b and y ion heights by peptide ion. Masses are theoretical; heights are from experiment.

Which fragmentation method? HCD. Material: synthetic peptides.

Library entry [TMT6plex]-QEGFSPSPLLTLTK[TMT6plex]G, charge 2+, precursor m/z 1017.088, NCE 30
358.229 61 b1
433.297 38 y2
487.271 75 b2
534.345 51 y3
536.352 3 y8++
544.293 28 b3
628.395 2 y10++
647.429 31 y4
671.911 2 y11++
691.361 66 b4
748.477 40 y5
778.393 100 b5
838.477 2 y14++
861.561 18 y6
875.446 2 b6
962.478 28 b7
974.645 2 y7
979.572 41 b14++
1071.698 24 y8
1158.729 5 y9
1172.615 9 b9
1255.782 41 y10
1285.699 9 b10
1342.814 19 y11
1386.747 5 b11
1489.883 3 y12
1499.831 4 b12
1546.904 9 y13
1600.878 2 b13
1675.947 4 y14

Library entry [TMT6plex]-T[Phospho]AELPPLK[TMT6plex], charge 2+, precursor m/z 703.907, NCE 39
342.236 8 y4++
376.276 32 y1
411.184 9 b1
482.221 2 b2
489.360 6 y2
586.413 22 y3
611.264 13 b3
683.465 100 y4
724.348 9 b4
796.549 10 y5
925.592 2 y6
996.629 5 y7

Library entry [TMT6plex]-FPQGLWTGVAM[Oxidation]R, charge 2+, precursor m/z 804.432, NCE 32
175.119 13 y1
377.239 100 b1
393.191 2 y3
474.291 3 b2
549.281 3 y5
602.350 6 b3
616.316 8 y11++
650.329 4 y6
659.371 4 b4
836.408 4 y7
949.492 1 y8
958.535 7 b6
1006.514 5 y9
1059.583 4 b7
1116.604 6 b8
1134.572 2 y10
1215.672 8 b9
1231.625 35 y11
1286.709 5 b10
1433.745 2 b11

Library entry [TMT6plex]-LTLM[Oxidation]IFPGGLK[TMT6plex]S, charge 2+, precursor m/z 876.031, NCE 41
343.254 58 b1
444.302 69 b2
463.308 29 y2
557.386 49 b3
576.392 8 y3
633.413 13 y4
690.435 14 y5
704.421 19 b4
787.488 100 y6
817.505 7 b5
934.556 23 y7
964.574 3 b6
1047.640 5 y8

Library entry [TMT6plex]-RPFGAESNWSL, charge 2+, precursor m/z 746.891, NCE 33
132.102 6 y1
219.134 27 y2
379.729 2 b5++
386.271 25 b1
405.213 4 y3
444.250 21 b6++
487.766 9 b7++
544.788 100 b8++
637.828 67 b9++
681.344 67 b10++
687.414 3 b4
758.451 3 b5
887.494 8 b6
974.526 6 b7
1088.569 49 b8
1107.510 4 y10
1274.648 6 b9
1361.680 2 b10